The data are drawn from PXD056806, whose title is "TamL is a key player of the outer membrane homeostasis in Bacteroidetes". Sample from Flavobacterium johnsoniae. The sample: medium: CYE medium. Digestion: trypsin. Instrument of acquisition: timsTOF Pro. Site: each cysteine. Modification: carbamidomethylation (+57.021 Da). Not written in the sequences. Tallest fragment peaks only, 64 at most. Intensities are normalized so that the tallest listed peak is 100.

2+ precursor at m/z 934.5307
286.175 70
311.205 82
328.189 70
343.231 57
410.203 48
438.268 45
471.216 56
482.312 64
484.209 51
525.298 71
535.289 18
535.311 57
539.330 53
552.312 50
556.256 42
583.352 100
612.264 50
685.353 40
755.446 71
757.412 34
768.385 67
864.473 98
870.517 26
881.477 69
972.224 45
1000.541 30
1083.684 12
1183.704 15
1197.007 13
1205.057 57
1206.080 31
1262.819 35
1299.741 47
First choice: TIAANVDTLTLTATPIPR
Match confidence: very likely
Formula: C82H142N22O27
Theoretical neutral mass: 1867.0415 Da
Precursor error: +2.9 ppm
Backbone bonds with an ion: 6 of 17
Protein: Transcription-repair-coupling factor (mfd, A0A1J7CSH5)
Residues: 705-722
Protein's organism: Flavobacterium johnsoniae
Measured neutral mass: 1867.047 Da
Stretches of unproven order: T1-A3, A4-D7, T8-T10, T12-A13, P15-R18
Fragment ions: y4+ 482.31 | y5+ 583.35 | y7+ 755.45 | y11+ 1183.70 | b3+ 286.18 | b7+ 685.35 | b10+ 1000.54 | b6-H2O+ 552.31 | b8-H2O+ 768.39 | b9-H2O+ 881.48